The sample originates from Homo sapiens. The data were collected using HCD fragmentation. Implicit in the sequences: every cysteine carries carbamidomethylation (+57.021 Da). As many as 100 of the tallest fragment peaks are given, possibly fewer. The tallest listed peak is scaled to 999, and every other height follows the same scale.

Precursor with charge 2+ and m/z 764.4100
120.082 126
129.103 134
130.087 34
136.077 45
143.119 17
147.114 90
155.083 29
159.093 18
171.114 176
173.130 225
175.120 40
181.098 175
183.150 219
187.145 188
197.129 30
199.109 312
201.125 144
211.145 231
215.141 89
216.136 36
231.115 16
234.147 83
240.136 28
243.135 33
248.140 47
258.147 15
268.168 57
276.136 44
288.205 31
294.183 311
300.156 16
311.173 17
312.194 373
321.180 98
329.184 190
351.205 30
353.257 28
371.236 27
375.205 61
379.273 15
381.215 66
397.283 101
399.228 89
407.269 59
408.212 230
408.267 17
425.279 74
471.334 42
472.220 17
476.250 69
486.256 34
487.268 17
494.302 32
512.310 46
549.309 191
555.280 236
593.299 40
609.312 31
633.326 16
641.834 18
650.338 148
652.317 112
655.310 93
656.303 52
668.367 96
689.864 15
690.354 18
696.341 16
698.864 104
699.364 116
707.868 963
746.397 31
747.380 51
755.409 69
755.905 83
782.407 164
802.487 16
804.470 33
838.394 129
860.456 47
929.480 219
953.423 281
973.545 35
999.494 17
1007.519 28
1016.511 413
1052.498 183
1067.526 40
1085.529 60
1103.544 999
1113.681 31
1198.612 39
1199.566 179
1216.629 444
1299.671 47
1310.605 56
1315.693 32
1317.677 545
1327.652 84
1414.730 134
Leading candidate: IPTLSSFNLFSSSK
Confidence: 99%
Next best: none
Molecular formula: C70H110N16O22; Share of listed intensity explained: 76%; Organism: Homo sapiens; Precursor neutral mass: 1526.805 Da; Residues the ladder does not order: none
What each peak is: imm(F) = 120.082 | y1-H2O = 129.103 | y1-NH3 = 130.087 | y1 = 147.114 | int. PT-CO = 171.114 | int. LS-CO = 173.130 | int. PT-H2O = 181.098 | a2 = 183.150 | int. TL-CO = 187.145 | int. TL-H2O = 197.129 | int. PT = 199.109 | int. LS = 201.125 | b2 = 211.145 | int. TL = 215.141 | y2-H2O = 216.136 | y2 = 234.147 | b3-H2O = 294.183 | b3 = 312.194 | y3 = 321.180 | int. FNL = 375.205 | a4 = 397.283 | int. PTLS = 399.228 | b4-H2O = 407.269 | y4 = 408.212 | b4 = 425.279 | int. PTLSS = 486.256 | b5-H2O = 494.302 | b5 = 512.310 | y5 = 555.280 | int. PTLSSF = 633.326 | y12-H2O++ = 650.338 | y6 = 668.367 | y13-H2O++ = 698.864 | y13-H2O++ 13C = 699.364 | y13++ = 707.868 | precursor-H2O++ = 755.409 | precursor-NH3++ = 755.905 | y7 = 782.407 | b8 = 860.456 | y8 = 929.480 | b9 = 973.545 | y9 = 1016.511 | y10-H2O = 1085.529 | y10 = 1103.544 | y11-H2O = 1198.612 | y11 = 1216.629 | y12-H2O = 1299.671 | y12 = 1317.677 | y13 = 1414.730